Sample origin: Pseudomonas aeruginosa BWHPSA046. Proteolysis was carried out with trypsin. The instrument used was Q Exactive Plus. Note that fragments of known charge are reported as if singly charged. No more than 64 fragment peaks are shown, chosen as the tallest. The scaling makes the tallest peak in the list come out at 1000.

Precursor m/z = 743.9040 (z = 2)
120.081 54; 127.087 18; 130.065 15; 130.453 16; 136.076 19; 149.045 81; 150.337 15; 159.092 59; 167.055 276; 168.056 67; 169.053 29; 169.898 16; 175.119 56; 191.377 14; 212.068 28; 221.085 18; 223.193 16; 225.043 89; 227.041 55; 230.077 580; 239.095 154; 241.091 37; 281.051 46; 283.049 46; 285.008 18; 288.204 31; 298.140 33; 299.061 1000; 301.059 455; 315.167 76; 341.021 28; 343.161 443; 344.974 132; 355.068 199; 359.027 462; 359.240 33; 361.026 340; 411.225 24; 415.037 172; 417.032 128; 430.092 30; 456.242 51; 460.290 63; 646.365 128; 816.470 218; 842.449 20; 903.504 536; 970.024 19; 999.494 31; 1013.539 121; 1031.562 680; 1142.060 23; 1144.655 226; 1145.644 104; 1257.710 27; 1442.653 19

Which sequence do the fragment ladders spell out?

From precursor m/z 743.9040 and charge 2+, the neutral mass comes to 1485.793 Da.

Reading from the C-terminal end, the y series starts at water plus a proton (19.018):
y1 175.119: +156.101 = R
y2 288.204: +113.085 = L/I
y3 359.240: +71.036 = A
y4 460.290: +101.050 = T
y5 646.365: +186.075 = W
y7 816.470: +170.105 = maybe A + V, or G + L/I; order not shown
y8 903.504: +87.034 = S
y9 1031.562: +128.058 = Q
y10 1144.655: +113.093 = L/I
Gap between the last y ion and the whole peptide (MH+): 342.15 = an unread stretch

The b-ion series, read from the N-terminus, with a start of 1.007 (one proton):
b2 230.077: +229.070 = maybe D + N; order not shown
b3 343.161: +113.084 = L/I
b4 456.242: +113.081 = L/I

Result: (229.070 Da)LLQS(170.105 Da)WTALR, incomplete where a mass is shown. Mass does not tell L from I, so L stands for either.

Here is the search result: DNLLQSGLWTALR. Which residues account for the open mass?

The gap of 229.070 is DN, calculated 229.070.
The gap of 170.105 is GL, calculated 170.106.
The whole peptide comes to 1485.794 Da, against 1485.793 measured.

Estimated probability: 99%
Annotated peaks: 1031.562 -> y9+; 230.077 -> b2+; 903.504 -> y8+; 343.161 -> b3+; 1144.655 -> y10+; 816.470 -> y7+; 646.365 -> y5+; 1013.539 -> y9-H2O+; 315.167 -> a3+; 460.290 -> y4+; 159.092 -> W immonium; 175.119 -> y1+; 456.242 -> b4+; 359.240 -> y3+; 288.204 -> y2+; 212.068 -> b2-H2O+